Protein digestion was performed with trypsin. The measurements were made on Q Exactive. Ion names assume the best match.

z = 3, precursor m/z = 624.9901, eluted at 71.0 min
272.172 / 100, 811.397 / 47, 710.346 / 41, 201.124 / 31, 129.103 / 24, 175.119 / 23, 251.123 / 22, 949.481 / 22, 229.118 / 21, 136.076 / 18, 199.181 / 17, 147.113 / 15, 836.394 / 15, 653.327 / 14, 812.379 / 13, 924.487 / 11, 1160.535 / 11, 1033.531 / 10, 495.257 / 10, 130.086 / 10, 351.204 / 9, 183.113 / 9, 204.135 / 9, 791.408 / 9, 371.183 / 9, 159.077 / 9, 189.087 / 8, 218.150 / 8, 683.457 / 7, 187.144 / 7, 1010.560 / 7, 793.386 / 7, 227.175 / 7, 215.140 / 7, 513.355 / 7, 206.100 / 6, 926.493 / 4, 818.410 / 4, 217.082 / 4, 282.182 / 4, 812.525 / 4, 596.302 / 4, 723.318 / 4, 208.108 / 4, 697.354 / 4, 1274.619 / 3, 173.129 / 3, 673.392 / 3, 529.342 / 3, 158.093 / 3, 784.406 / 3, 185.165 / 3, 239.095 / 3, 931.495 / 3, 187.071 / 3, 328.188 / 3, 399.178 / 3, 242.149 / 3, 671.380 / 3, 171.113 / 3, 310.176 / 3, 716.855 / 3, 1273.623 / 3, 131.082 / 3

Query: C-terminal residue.
It is lysine (K).

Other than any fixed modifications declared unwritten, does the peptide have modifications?
None to report.

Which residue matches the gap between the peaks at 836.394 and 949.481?
Here the gap is 113.087, a match for leucine or isoleucine (L/I) with its residue mass of 113.084.

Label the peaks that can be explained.
147.11 is y1 +K, 204.14 is y2 +G, 351.20 is y3 +F, 495.26 is y5 +GS, 596.30 is y6 +T, 653.33 is y7 +G, 710.35 is y8 +G, 811.40 is y9 +T, 924.49 is y10 +I, 723.32 is b6, 836.39 is b7 +I, 949.48 is b8 +L, 129.10 is y1-H2O, 130.09 is y1-NH3, 793.39 is y9-H2O, 251.12 is a2

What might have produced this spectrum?
MFDNKSILITGGTGSFGK
Assignment confidence: very strong, 99%

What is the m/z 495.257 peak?
Ion y5 is the peak at m/z 495.257: the last 5 residues (GSFGK), charge 1+.

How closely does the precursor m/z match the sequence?
The error is +1.8 ppm relative to the theoretical m/z of 624.9890.